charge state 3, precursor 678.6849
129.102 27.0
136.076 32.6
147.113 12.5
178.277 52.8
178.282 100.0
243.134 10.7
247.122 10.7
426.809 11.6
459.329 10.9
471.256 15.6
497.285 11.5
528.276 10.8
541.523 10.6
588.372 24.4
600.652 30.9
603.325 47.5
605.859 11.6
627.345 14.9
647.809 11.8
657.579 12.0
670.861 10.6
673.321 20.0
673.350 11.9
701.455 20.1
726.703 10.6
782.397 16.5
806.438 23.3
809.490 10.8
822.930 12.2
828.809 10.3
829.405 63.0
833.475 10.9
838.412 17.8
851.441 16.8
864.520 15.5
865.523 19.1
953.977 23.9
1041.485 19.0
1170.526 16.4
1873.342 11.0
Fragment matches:
  147.113 y1
  459.329 y4
  588.372 y5
  701.455 y6
  864.520 y7
  497.285 y8^2
  603.325 y10^2
  782.397 y14^2
  471.256 b4
  528.276 b5
  627.345 b6
  829.405 b8
  1041.485 b10
  1170.526 b11
  129.102 y1-H2O
  136.076 immonium Y
Potential peptides:
1) KLNDGVSDPDEYLEIAKK: near certain
Mods: none | Calculated monoisotopic mass: 2033.0317 Da | Bonds covered: 10 of 17 | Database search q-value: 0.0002 | Measured neutral mass: 2033.033 Da

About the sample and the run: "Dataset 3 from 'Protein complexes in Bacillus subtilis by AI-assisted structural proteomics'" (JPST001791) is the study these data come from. Sample origin: Bacillus subtilis subsp. subtilis str. 168. Cells crosslinked in suspension with DSSO, lysed; soluble proteome fractionated by protein SEC into pools; tryptic digestion; crosslinked peptides enriched by SCX and separated by peptide SEC; Orbitrap Fusion Lumos or Q Exactive HF LC-MS/MS. Protein cleavage by trypsin. Instrument used: Orbitrap Fusion Lumos.